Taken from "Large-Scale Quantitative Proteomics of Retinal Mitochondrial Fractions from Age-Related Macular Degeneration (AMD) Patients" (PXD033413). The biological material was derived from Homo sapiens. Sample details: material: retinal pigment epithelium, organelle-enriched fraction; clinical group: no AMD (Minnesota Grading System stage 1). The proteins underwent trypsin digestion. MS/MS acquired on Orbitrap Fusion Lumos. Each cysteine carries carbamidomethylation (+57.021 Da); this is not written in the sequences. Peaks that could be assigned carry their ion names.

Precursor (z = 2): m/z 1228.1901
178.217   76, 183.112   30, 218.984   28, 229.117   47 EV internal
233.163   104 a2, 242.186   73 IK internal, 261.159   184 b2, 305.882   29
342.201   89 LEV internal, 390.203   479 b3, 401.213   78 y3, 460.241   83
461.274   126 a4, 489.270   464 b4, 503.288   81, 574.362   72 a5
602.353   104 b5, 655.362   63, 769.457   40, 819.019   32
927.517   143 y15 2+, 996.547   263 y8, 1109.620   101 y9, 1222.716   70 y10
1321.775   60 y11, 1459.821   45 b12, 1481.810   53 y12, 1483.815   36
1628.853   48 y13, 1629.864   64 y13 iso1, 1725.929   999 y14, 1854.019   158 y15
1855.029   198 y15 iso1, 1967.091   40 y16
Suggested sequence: FLEVIKPFCVILPEIQKPER - high, 99%
PTMs: only the fixed ones | Calculated monoisotopic mass: 2454.3709 Da | Precursor mass error: -2.1 ppm | Explained intensity: 89% | Source protein: Protein transport protein Sec61 subunit alpha isoform 1 (SEC61A1, P61619) | Species: Homo sapiens | Stretches of unproven order: F1-L2, P13-K17, P18-R20